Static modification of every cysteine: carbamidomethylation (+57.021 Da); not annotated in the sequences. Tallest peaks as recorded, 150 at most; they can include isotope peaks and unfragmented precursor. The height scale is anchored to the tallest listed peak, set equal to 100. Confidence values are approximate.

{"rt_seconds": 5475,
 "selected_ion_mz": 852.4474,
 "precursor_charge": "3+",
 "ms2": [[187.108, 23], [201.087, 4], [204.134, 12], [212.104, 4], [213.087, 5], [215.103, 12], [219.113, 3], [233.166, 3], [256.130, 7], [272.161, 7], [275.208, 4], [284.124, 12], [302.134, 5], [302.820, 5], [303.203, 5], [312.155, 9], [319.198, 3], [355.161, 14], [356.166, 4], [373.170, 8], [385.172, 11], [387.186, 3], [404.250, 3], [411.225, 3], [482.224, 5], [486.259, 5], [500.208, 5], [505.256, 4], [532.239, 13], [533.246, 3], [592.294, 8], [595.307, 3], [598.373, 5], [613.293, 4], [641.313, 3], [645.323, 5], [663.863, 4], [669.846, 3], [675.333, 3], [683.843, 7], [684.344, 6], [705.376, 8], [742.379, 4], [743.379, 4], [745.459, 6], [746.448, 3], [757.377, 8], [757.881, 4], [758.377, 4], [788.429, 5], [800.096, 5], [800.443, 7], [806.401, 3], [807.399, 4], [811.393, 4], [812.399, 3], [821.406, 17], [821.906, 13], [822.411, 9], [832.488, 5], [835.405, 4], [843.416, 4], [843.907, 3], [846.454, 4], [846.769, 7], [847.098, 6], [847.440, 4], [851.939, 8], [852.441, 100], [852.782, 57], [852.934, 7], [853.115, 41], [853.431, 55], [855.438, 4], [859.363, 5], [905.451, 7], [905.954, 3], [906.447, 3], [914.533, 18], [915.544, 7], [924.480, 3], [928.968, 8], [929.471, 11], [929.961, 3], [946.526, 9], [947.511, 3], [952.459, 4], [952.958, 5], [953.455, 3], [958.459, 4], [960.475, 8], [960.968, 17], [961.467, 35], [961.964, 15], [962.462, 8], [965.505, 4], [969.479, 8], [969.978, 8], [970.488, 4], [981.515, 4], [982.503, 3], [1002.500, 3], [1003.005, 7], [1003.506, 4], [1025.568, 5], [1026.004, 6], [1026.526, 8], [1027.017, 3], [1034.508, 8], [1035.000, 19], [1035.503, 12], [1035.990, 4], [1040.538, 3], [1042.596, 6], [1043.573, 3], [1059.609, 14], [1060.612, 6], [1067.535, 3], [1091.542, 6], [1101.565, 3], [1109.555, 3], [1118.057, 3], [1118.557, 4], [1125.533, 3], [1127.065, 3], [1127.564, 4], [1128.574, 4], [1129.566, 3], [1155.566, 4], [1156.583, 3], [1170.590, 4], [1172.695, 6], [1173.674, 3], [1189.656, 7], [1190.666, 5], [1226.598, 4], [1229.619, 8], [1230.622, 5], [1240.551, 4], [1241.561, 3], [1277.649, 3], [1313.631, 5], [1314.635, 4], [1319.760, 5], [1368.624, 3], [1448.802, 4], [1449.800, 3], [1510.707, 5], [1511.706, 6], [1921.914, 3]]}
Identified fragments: no assignments
Assignment: not identified
Observed mass: 2554.320 Da

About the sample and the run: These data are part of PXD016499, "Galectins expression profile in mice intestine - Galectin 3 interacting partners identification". Biological source: Mus musculus. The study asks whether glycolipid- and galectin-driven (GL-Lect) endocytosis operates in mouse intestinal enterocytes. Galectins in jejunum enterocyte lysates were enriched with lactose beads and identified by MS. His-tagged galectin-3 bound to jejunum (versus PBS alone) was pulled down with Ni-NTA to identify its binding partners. Sample details: strain: C57BL/6; material: jejunum enterocytes. Proteolysis was carried out with trypsin. The spectra were recorded with HCD fragmentation.